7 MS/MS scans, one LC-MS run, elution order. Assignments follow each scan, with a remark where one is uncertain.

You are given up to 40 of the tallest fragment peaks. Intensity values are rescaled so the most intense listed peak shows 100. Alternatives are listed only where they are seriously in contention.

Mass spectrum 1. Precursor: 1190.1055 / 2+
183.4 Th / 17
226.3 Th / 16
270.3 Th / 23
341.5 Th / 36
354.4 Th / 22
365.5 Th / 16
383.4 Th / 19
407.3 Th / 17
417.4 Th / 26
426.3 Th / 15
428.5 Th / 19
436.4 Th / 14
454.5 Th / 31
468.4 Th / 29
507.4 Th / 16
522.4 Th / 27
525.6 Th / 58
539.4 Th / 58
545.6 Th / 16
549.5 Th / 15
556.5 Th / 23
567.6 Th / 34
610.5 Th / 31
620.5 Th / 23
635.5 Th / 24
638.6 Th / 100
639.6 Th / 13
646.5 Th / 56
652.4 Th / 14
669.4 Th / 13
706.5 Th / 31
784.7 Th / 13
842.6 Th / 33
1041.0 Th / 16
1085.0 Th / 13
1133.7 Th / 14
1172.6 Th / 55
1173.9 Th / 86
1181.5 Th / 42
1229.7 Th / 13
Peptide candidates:
1. LPSPTAAPQQSASQATPVTQGQGR as its M+1 isotope (0.85)
2. something else (0.15)
Chemical formula: C99H164N32O36 | Monoisotopic mass: 2377.1986 Da | Organism: Mus musculus | Observed mass: 2378.196 Da (M+1 peak)
Peak labels: 638.6 = b(7), 646.5 = y(6), 567.6 = b(6), 842.6 = y(8), 468.4 = a(5), 417.4 = y(4), 270.3 = a(3), 620.5 = b(7)-H2O, 183.4 = a(2), 545.6 = y(5), 549.5 = b(6)-H2O, 639.6 = b(7) 13C, 1085.0 = y(22)++, 1229.7 = y(12)

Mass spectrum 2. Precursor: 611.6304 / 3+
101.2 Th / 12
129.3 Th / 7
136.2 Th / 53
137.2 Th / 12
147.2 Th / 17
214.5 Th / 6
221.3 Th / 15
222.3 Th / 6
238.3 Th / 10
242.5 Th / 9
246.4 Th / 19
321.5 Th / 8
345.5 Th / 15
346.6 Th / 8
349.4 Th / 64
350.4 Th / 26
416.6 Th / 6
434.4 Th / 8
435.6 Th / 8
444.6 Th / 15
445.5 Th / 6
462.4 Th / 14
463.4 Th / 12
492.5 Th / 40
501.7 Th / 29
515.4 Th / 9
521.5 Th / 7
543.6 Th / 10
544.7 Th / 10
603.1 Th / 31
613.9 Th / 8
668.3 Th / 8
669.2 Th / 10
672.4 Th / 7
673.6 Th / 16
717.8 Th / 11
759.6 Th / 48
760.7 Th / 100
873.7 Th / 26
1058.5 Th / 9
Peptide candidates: not identified
Observed mass: 1831.869 Da

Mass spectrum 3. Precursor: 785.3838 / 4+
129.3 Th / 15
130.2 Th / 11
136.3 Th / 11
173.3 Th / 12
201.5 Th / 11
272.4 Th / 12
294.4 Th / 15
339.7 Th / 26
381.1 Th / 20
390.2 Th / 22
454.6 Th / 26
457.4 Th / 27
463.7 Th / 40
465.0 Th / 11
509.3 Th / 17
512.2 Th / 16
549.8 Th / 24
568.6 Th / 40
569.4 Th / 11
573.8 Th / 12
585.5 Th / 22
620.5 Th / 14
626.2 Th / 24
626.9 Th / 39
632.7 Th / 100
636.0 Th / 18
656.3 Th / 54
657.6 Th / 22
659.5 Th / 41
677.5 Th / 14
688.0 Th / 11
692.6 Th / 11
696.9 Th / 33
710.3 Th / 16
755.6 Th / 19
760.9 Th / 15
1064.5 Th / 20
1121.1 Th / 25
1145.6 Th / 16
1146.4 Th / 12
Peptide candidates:
1. RPASHQ(deam)TFPLQQESGQTVEC(cam)TVAQYFK (0.65)
2. RPASHQTFPLQQESGQTVEC(cam)TVAQYFK as its M+1 isotope (0.20)
3. something else (0.15)
Organism: Mus musculus | Observed mass: 3137.506 Da
Peak labels, assuming the first: 632.7 = b(17)+++, 656.3 = y(5), 463.7 = b(8)++, 696.9 = b(12)++, 457.4 = y(3), 585.5 = y(4), 390.2 = b(7)++, 755.6 = y(6), 512.2 = b(9)++, 1145.6 = y(9), 129.3 = a(1) or y(1)-H2O, 294.4 = y(2), 1146.4 = y(9) 13C, 136.3 = imm. Y

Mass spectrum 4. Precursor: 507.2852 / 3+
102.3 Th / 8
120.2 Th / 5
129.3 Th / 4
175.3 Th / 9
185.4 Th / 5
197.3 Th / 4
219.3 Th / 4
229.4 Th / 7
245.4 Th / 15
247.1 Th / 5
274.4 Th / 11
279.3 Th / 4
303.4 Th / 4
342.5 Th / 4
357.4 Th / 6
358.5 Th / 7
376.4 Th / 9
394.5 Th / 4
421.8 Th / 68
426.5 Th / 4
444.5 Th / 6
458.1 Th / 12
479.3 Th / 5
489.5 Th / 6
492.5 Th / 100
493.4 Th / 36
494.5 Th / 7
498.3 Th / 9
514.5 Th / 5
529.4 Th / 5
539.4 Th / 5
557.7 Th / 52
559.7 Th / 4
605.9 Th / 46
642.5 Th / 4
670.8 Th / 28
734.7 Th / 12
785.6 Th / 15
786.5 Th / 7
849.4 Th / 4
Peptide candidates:
1. KVESLLDELAFVR as its M+1 isotope (0.30)
2. something else (0.70)
Observed mass: 1518.834 Da (M+1 peak)
Peak labels: 492.5 = y(4), 493.4 = y(4) 13C, 670.8 = b(6), 785.6 = b(7), 734.7 = y(6), 458.1 = b(8)++, 274.4 = y(2), 175.3 = y(1), 786.5 = b(7) 13C, 444.5 = b(4), 357.4 = b(3), 120.2 = imm. F, 514.5 = b(9)++, 279.3 = b(5)++, 426.5 = b(4)-H2O, 303.4 = y(5)++

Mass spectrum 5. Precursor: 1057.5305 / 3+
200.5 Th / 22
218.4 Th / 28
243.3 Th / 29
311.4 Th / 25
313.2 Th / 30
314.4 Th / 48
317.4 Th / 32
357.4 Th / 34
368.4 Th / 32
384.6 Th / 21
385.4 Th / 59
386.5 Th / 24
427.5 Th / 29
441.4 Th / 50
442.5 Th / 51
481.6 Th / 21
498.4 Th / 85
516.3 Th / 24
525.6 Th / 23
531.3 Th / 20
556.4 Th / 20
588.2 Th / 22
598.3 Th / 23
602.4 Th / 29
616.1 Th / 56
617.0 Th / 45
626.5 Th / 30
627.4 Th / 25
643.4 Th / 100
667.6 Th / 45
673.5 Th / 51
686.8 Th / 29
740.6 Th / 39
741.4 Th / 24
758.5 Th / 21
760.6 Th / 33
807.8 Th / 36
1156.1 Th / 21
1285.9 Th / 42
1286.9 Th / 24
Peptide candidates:
1. ANQAIQMAC(cam)QNLVDPGSSPSQ(deam)VLSAATIVAK (0.85)
2. something else (0.15)
Chemical formula: C133H224N38O47S2 | Monoisotopic mass: 3169.5747 Da | Organism: Mus musculus | Observed mass: 3169.570 Da
Peak labels: 498.4 = b(5), 385.4 = b(4), 616.1 = b(11)++, 673.5 = y(7), 314.4 = b(3), 1285.9 = y(13), 740.6 = b(7)-NH3, 807.8 = y(17)++, 760.6 = y(8), 317.4 = y(3), 626.5 = b(6), 602.4 = y(6), 218.4 = y(2), 1286.9 = y(13) 13C, 741.4 = b(7)-NH3 13C, 531.3 = y(5)

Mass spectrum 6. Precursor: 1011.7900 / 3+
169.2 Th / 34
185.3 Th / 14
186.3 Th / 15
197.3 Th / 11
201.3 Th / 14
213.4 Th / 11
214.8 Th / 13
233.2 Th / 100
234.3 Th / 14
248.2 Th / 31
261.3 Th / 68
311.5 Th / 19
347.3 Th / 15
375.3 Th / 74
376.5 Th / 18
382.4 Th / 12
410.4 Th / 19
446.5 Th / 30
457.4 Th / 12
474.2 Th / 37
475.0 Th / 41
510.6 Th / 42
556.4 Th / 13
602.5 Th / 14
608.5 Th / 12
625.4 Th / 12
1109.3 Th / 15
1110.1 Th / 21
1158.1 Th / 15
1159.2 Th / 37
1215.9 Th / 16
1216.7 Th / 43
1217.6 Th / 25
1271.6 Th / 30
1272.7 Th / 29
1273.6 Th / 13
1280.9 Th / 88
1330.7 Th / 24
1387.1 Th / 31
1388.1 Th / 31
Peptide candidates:
1. M(ox)INVQ(deam)DVAEC(cam)PHFSSFADELTDYVTK (0.20)
2. M(ox)INVQDVAEC(cam)PHFSSFADELTDYVTK as its M+1 isotope (0.15)
3. something else (0.65)
A deamidated peptide is hard to tell from a heavier isotope of the unmodified one.
Observed mass: 3032.348 Da
Peak labels, assuming the first: 233.2 = a(2), 1280.9 = y(22)++, 375.3 = b(3), 261.3 = b(2), 510.6 = y(4), 474.2 = b(4), 248.2 = y(2), 1387.1 = y(24)++, 1271.6 = y(22)-H2O++, 376.5 = b(3) 13C, 1109.3 = y(19)++, 347.3 = y(3), 608.5 = y(5)-NH3, 457.4 = b(4)-NH3, 625.4 = y(5)

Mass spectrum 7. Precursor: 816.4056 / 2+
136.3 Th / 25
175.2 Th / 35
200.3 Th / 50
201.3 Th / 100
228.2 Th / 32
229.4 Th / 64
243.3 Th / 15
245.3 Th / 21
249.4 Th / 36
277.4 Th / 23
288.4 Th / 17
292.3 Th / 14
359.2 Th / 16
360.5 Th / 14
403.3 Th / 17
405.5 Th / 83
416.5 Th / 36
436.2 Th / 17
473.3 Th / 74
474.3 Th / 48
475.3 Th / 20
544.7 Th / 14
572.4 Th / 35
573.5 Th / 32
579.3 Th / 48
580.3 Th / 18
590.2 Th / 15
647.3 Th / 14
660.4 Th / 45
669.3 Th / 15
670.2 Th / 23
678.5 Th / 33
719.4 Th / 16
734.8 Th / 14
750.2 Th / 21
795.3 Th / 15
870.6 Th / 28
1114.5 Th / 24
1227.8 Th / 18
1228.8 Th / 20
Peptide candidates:
1. DIEDVFYK(carb)YGAIR (0.90)
Chemical formula: C75H110N18O23 | Monoisotopic mass: 1630.7991 Da | Organism: Mus musculus | Observed mass: 1630.797 Da
Peak labels: 201.3 = a(2), 473.3 = b(4), 229.4 = b(2), 579.3 = y(5), 416.5 = y(4), 175.2 = y(1), 572.4 = b(5), 136.3 = imm. Y, 750.2 = y(12)-H2O++ or y(6), 580.3 = y(5) 13C, 288.4 = y(2), 359.2 = y(3), 719.4 = b(6)

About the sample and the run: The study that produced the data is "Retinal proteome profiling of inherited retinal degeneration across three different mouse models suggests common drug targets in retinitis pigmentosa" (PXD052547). The sample is from Mus musculus. Digested with trypsin. Run on Orbitrap Fusion Lumos, fragmented with HCD. The fragment scans are low resolution (about ±0.5 m/z).